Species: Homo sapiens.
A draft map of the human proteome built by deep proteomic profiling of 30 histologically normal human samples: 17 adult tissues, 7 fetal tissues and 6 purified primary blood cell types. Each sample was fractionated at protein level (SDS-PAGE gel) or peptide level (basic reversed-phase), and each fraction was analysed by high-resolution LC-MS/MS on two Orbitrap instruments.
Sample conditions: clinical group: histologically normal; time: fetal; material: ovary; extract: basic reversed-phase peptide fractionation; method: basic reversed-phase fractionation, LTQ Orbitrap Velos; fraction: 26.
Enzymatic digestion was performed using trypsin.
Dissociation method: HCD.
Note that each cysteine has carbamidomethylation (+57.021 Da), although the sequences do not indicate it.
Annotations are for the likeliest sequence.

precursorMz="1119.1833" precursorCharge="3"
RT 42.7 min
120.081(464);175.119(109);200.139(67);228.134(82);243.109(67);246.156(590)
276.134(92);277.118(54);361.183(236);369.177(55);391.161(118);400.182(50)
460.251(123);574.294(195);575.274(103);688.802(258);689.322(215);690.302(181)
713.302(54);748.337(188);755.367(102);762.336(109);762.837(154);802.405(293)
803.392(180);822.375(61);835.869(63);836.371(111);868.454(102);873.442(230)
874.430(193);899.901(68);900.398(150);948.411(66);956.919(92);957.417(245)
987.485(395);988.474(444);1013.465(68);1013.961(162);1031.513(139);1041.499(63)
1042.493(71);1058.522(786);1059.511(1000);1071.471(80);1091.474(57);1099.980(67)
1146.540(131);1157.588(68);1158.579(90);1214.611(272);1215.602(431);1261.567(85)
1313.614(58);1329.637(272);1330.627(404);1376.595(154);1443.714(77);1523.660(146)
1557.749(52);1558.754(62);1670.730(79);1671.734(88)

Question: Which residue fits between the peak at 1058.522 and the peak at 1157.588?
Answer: The distance between the peaks is 99.066, which fits the residue mass of valine (V), 99.068.

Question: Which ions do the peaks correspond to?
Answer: y10+ at 1058.522, y2+ at 246.156, imm F at 120.081, y9+ at 987.485, y7+ at 802.405, y12+ at 1214.611, y13+ at 1329.637, b12++ at 688.802, b16++ at 957.417, y3+ at 361.183, y8+ at 873.442, y6+ at 689.322, y5+ at 574.294, b17++ at 1013.961, b13++ isotope at 762.837, b12+ at 1376.595, b13+ at 1523.660, b9+ at 1031.513, b10+ at 1146.540, y4+ at 460.251, internal-FQN[Deamidated] at 391.161, b14++ isotope at 836.371, b13++ at 762.336, y1+ at 175.119, b7+ at 755.367, b8+ at 868.454, internal-FQ at 276.134, b14+ isotope at 1671.734, b11+ at 1261.567, internal-GVA at 228.134, b18++ at 1071.471, b14+ at 1670.730, y11+ at 1157.588, b15++ at 899.901, b19++ at 1099.980, b16-H2O++ at 948.411, b14++ at 835.869, y10-NH3+ at 1041.499, y15+ isotope at 1558.754, b19-NH3++ at 1091.474, b4+ at 369.177, y15+ at 1557.749, internal-NVDA at 400.182

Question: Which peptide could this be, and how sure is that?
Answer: VGPDTERIYDDDFFQN[Deamidated]LDGVANALDNVDAR
P(correct): 0.85
Other possibilities: VGPDTERIYDDDFFQNLDGVAN[Deamidated]ALDNVDAR (prob. 0.05)

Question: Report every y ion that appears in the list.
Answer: y1, y2, y3, y4, y5, y6, y7, y8, y9, y10, y11, y12, y13 and y15.